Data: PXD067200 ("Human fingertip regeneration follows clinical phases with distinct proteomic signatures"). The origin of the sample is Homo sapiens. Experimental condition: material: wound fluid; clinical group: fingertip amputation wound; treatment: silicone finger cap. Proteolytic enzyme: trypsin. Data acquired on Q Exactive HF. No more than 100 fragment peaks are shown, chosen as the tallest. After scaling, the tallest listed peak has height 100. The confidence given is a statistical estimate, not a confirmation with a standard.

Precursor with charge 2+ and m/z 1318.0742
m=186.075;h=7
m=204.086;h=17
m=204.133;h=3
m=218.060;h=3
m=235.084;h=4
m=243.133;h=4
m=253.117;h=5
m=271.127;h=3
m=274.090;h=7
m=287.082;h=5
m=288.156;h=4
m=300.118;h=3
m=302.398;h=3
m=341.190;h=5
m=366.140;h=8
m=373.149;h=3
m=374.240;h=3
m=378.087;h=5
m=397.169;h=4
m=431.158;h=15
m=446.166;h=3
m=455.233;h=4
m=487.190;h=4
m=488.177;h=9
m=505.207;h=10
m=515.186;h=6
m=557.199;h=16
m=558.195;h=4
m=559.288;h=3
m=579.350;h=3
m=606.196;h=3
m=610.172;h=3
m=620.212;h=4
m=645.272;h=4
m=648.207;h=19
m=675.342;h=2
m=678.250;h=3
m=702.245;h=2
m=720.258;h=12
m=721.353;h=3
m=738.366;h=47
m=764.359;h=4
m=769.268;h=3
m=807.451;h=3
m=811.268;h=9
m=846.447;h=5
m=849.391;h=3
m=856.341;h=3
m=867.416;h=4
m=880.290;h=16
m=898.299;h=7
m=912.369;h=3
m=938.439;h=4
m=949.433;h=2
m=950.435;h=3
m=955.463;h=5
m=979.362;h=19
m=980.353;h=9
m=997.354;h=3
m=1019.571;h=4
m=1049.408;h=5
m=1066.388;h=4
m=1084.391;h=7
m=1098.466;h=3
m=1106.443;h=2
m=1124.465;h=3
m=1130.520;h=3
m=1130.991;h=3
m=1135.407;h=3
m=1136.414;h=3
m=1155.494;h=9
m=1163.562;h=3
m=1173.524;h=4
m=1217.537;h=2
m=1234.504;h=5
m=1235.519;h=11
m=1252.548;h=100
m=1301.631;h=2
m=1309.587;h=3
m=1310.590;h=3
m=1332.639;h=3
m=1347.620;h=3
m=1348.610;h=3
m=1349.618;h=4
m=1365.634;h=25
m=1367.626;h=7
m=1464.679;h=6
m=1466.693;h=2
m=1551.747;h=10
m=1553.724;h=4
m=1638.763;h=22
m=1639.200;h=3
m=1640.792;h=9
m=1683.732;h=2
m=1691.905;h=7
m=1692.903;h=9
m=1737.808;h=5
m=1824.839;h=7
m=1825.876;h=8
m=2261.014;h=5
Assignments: 204.133 [y2], 218.060 [int. C(+57.02)G], 243.133 [a2], 253.117 [b2-H2O], 271.127 [b2], 341.190 [y3], 378.087 [int. C(+57.02)GC(+57.02)], 431.158 [b3], 455.233 [y4], 488.177 [b4], 515.186 [int. PGC(+57.02)AE], 620.212 [a5], 648.207 [b5], 738.366 [y6], 811.268 [b6], 849.391 [y7-H2O], 867.416 [y7], 880.290 [b7-H2O], 898.299 [b7], 938.439 [y8], 979.362 [b8-H2O], 997.354 [b8], 1066.388 [b9-H2O], 1084.391 [b9], 1098.466 [y9], 1155.494 [y10], 1235.519 [y11-NH3], 1252.548 [y11], 1347.620 [y12-H2O], 1348.610 [y12-NH3], 1349.618 [y12-NH3 isotope], 1365.634 [y12], 1464.679 [y13], 1551.747 [y14], 1638.763 [y15], 1737.808 [y16], 1824.839 [y17]
Match: (+42.01)-DLC(+57.02)GC(+57.02)YSVSSVLPGC(+57.02)AEPWNHGK (0.90)
Modifications: acetylation on the N-terminus, carbamidomethylation on C3, carbamidomethylation on C5 and carbamidomethylation on C15 | Explained intensity: 59% | Source protein: Immunoglobulin heavy constant alpha 1 (IGHA1, P01876) | Protein's organism: Homo sapiens | Neutral mass: 2634.134 Da